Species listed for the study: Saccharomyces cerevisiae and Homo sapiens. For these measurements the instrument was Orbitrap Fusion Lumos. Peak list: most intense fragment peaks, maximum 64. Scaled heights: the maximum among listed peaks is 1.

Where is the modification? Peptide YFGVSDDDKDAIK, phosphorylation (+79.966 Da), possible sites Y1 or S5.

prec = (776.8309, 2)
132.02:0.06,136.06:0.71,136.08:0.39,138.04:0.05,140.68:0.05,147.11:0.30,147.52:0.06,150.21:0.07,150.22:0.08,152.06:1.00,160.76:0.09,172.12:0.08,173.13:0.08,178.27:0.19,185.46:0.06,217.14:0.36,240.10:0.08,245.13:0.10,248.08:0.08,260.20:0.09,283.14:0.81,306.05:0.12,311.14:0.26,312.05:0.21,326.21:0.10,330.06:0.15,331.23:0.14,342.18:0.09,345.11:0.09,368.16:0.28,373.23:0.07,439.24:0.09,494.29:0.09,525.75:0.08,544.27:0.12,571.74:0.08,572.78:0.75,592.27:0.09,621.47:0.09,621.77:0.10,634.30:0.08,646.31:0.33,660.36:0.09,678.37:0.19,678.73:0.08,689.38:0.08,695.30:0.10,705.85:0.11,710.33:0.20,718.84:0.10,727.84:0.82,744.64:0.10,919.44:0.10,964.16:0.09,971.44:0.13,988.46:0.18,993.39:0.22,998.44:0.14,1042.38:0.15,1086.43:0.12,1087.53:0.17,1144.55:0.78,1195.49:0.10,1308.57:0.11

b2 at 311.14, b3 at 368.16 and y9 at 1086.43 can be matched with the modification on S5, but not with it on Y1. The modification is located at S5, i.e. YFGVS[+79.9663]DDDKDAIK.

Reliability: high, 99%
Fragment matches: 727.84 = p-H3PO4²⁺; 283.14 = a2; 1144.55 = y11-H3PO4; 572.78 = y11-H3PO4²⁺; 136.08 = immonium Y; 646.31 = y12-H3PO4²⁺; 147.11 = y1; 368.16 = b3; 311.14 = b2; 988.46 = y9-H3PO4; 1087.53 = y10-H3PO4; 331.23 = y3; 1086.43 = y9; 1308.57 = b12-H3PO4; 1195.49 = b11-H3PO4; 919.44 = y8; 621.77 = y11²⁺; 695.30 = y12²⁺; 260.20 = y2; 689.38 = y6